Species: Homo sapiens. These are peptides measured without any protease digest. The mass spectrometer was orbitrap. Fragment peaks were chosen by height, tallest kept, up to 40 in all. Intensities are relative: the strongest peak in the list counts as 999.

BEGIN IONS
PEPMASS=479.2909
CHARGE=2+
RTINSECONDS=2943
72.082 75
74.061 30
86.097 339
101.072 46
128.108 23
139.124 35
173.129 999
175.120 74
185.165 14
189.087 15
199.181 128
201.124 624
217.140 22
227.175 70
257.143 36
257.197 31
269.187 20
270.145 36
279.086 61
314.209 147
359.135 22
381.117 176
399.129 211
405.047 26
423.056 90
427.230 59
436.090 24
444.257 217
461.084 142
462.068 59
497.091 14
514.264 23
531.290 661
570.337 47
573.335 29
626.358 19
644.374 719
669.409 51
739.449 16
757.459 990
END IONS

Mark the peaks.
  175.120 y1
  444.257 y4
  531.290 y5
  644.374 y6
  757.459 y7
  201.124 b2
  314.209 b3
  427.230 y4-17
  514.264 y5-17
  257.143 y5-18(2+)
  626.358 y6-18
  739.449 y7-18
  74.061 a1
  173.129 a2
  199.181 IL-28 internal
  227.175 IL internal
  270.145 PTA internal
  72.082 imm. V
  86.097 imm. L/I

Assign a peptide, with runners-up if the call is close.
TVILSPTAR
Est. probability: 0.99

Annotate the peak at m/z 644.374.
For m/z 644.374, the assignment is y6: the last 6 residues (LSPTAR), charge 1+.

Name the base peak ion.
m/z: 173.129 | Ion: a2 | Description: the first 2 residues (TV), charge 1+, minus CO

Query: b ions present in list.
b2 and b3.

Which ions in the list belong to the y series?
y1, y4, y5, y6 and y7.